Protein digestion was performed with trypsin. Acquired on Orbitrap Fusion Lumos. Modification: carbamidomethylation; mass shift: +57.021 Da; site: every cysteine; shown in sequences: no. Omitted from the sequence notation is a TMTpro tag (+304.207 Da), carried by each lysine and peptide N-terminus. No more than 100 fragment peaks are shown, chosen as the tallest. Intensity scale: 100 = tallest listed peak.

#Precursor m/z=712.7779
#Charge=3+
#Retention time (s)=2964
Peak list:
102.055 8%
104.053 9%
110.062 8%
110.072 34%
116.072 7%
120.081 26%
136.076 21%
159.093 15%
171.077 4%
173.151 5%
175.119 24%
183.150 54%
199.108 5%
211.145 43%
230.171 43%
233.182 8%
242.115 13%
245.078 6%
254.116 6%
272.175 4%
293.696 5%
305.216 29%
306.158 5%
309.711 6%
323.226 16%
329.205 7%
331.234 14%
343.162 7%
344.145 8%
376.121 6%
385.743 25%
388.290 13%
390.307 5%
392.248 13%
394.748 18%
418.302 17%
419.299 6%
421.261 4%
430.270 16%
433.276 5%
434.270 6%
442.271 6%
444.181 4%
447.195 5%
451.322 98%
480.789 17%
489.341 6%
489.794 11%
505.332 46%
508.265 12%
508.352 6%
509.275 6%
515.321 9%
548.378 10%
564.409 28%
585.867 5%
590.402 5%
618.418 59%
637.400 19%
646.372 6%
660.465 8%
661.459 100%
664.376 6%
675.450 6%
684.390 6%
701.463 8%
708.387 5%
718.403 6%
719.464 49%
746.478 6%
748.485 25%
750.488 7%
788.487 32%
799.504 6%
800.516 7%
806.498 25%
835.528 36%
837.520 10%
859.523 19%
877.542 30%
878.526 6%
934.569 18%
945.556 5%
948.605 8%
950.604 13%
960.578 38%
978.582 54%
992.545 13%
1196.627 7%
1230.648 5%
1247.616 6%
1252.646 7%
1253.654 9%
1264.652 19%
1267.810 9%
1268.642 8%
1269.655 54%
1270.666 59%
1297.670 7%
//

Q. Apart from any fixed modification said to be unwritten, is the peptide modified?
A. No modification to report.

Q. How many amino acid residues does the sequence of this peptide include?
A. 15 residues in total.

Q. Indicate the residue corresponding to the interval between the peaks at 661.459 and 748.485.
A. Observed difference: 87.026. Matching residue: serine (S). Residue mass: 87.032.

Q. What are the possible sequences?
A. SIITSATPLISSPLK, 0.99

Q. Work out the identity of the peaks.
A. {"183.150": "internal PL-CO", "199.108": "internal TP", "211.145": "internal PL", "305.216": "tag ion", "331.234": "y3^2", "392.248": "b1", "451.322": "y1", "505.332": "b2", "564.409": "y2", "618.418": "b3", "661.459": "y3", "701.463": "b4-H2O", "719.464": "b4", "748.485": "y4", "788.487": "b5-H2O", "806.498": "b5", "835.528": "y5", "859.523": "b6-H2O", "877.542": "b6", "948.605": "y6", "960.578": "b7-H2O", "978.582": "b7"}

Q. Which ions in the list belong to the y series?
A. y1, y2, y3, y4, y5 and y6.

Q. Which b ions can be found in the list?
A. b1, b2, b3, b4, b5, b6 and b7.